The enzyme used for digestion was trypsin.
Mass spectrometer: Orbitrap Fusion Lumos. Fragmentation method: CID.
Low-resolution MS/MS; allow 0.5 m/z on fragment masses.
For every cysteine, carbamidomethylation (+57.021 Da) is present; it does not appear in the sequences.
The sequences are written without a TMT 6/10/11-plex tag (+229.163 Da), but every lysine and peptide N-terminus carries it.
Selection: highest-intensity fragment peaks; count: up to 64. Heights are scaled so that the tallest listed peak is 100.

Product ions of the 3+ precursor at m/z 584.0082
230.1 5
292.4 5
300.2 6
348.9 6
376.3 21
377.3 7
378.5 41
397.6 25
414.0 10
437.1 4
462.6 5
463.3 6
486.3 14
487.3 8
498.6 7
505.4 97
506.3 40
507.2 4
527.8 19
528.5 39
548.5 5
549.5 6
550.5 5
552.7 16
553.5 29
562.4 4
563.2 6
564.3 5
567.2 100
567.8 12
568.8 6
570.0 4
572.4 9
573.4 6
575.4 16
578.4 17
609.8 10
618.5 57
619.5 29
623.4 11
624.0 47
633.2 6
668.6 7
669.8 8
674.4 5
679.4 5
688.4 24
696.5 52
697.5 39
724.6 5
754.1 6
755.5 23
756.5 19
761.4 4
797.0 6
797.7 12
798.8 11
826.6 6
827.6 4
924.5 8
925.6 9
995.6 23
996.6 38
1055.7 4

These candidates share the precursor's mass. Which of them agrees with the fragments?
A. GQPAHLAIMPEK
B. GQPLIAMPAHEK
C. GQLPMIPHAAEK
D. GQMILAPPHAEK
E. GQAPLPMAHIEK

E (GQAPLPMAHIEK).

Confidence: 99%
Interpreted peaks: 567.2 b(9)²⁺, 505.4 y(2), 618.5 y(3), 696.5 b(5), 378.5 y(4)²⁺, 506.3 y(2) isotope, 619.5 y(3) isotope, 397.6 b(6)²⁺, 995.6 b(8), 755.5 y(4), 376.3 y(1), 527.8 y(7)²⁺, 578.4 precursor-H2O³⁺, 575.4 y(8)-H2O²⁺, 486.3 b(3), 623.4 b(10)²⁺, 414.0 y(5)²⁺, 924.5 b(7), 377.3 y(1) isotope, 826.6 y(5)